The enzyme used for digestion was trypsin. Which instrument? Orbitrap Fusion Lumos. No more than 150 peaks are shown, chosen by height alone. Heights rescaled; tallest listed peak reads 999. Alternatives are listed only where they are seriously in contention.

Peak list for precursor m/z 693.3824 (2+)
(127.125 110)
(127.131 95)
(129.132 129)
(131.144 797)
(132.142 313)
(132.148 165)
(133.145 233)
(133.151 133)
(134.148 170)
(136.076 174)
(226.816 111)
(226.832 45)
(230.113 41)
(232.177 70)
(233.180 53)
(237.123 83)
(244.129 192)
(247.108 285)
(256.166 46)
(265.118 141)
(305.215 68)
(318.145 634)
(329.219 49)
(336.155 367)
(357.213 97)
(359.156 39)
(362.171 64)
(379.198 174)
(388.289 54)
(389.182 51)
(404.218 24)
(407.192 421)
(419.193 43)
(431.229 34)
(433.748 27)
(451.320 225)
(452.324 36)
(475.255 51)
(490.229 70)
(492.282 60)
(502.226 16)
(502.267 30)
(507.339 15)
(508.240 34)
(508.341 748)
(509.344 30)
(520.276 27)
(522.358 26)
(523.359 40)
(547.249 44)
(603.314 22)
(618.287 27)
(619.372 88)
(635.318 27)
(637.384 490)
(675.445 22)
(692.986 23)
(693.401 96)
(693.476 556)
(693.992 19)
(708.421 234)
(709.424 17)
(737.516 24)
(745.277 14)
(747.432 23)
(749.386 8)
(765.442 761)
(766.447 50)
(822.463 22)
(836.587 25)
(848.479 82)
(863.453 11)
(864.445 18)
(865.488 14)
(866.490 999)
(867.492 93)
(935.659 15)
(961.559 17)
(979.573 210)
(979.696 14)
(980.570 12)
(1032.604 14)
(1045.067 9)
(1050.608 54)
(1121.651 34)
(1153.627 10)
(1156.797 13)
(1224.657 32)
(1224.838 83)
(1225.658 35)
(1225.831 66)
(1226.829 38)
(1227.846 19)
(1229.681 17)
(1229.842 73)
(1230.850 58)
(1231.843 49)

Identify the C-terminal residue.
K = lysine.

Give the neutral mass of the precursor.
Multiplying (m/z − 1.00728) by 2 gives a neutral mass of 1384.750 Da.

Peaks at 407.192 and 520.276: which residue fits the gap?
A residue mass of 113.084, that of leucine or isoleucine (L/I), matches the observed gap of 113.084.

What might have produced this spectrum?
1) YTAAITGAEGK[TMTpro] | almost certain

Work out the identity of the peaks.
451.320 -> y1 +K[TMTpro], 508.341 -> y2 +G, 637.384 -> y3 +E, 708.421 -> y4 +A, 765.442 -> y5 +G, 866.490 -> y6 +T, 433.748 -> y6(2+), 979.573 -> y7 +I, 1050.608 -> y8 +A, 1121.651 -> y9 +A, 265.118 -> b2 +YT, 336.155 -> b3 +A, 407.192 -> b4 +A, 520.276 -> b5 +I, 749.386 -> b8 +TGA, 619.372 -> y3-H2O, 747.432 -> y5-H2O, 848.479 -> y6-H2O, 961.559 -> y7-H2O, 1032.604 -> y8-H2O, 247.108 -> b2-H2O, 318.145 -> b3-H2O, 389.182 -> b4-H2O, 502.267 -> b5-H2O, 603.314 -> b6-H2O, 237.123 -> a2, 379.198 -> a4, 492.282 -> a5, 230.113 -> int. TGA, 244.129 -> int. TAA, 256.166 -> int. AAI, 357.213 -> int. TAAI, 359.156 -> int. TGAE, 136.076 -> Y immonium, 305.215 -> intact tag, 127.125 -> tag reporter, 127.131 -> tag reporter, 129.132 -> tag reporter, 131.144 -> tag reporter, 132.142 -> tag reporter, 132.148 -> tag reporter, 133.145 -> tag reporter, 133.151 -> tag reporter, 134.148 -> tag reporter, 452.324 -> y1 isotope, 509.344 -> y2 isotope, 709.424 -> y4 isotope, 766.447 -> y5 isotope, 867.492 -> y6 isotope, 980.570 -> y7 isotope

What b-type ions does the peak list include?
b2, b3, b4, b5 and b8.

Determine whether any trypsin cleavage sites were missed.
Zero missed sites.

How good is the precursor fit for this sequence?
By calculation the m/z is 693.3834, which means an error of -1.5 ppm.